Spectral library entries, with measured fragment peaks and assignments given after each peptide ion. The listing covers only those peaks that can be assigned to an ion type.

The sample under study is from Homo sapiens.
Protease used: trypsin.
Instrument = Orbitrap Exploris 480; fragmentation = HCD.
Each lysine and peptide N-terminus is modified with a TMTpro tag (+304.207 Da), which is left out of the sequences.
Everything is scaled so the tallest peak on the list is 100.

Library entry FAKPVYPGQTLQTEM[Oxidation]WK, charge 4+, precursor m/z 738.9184
120.0809	31	immonium F
136.0759	44	immonium Y
155.0819	7	internal-PG
159.0918	18	immonium W
212.1032	13	internal-QT-H2O
213.0871	15	internal-TE-H2O
230.1141	8	internal-QT
231.0977	17	internal-TE
283.1400	26	internal-PGQ
305.2148	44	whole tag
310.6907	7	y2-NH3++
384.1886	7	internal-PGQT
451.3201	100	y1
452.2841	11	b1
478.3151	40	b3++
523.3199	7	b2
576.3749	59	b5++
637.3992	39	y2
657.9071	79	b6++
720.4365	12	y3-CH4SO
734.9437	13	b8++
784.4312	11	y3
798.9719	19	b9++
840.9906	7	b10-NH3++
849.4914	11	b10++
950.5262	12	y5-CH4SO
955.6190	12	b3
1151.7424	7	b5
1314.8052	7	b6
Estimated confidence: 99%